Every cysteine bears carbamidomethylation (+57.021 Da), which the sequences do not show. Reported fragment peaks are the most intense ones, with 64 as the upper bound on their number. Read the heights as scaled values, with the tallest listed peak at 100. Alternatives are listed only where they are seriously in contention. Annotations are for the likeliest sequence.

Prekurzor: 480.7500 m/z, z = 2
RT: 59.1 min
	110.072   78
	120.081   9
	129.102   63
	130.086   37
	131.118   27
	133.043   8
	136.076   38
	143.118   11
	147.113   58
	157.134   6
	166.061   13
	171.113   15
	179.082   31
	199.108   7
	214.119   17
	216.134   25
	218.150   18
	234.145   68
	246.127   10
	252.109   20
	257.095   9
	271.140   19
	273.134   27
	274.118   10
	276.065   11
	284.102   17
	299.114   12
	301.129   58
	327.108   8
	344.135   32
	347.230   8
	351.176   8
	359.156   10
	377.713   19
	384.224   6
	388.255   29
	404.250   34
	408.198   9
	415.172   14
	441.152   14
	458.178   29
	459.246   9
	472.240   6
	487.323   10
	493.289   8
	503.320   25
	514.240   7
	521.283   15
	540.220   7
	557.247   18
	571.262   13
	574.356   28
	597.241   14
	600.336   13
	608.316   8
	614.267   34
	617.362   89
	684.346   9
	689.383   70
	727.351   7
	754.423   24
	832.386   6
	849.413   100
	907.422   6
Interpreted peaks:
  110.072 imm. H
  129.102 y1-H2O
  130.086 y1-NH3
  136.076 imm. Y
  143.118 int GL-CO
  147.113 y1
  171.113 int GL
  179.082 a1
  214.119 int NV
  216.134 y2-H2O
  234.145 y2
  252.109 int HN
  271.140 int NVG
  344.135 b2
  347.230 y3
  351.176 int HNV
  377.713 y7++
  384.224 int NVGL
  404.250 y4
  408.198 int HNVG
  441.152 b3-NH3
  458.178 b3
  472.240 precursor-NH3++
  503.320 y5
  540.220 b4-NH3
  557.247 b4
  597.241 b5-NH3
  600.336 y6-NH3
  614.267 b5
  617.362 y6
  727.351 b6
  754.423 y7
Candidates, best first: {"[Carbamyl]-YHNVGLSK": 0.99}
Mods: carbamylation on the N-terminus; Molecular formula: C42H65N13O13; Precursor error: +3.1 ppm; Explained intensity: 60%; Protein match: Heterogeneous nuclear ribonucleoprotein D0 (HNRNPD, Q14103); Precursor neutral mass: 959.485 Da; Order not fixed by the main ion series: none

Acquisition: Source organism: Homo sapiens. Sample conditions: strain: HEK293T; material: cells; method: Q Exactive, data-dependent MS/MS. Digestion of the proteins employed trypsin. The fragments were produced by HCD.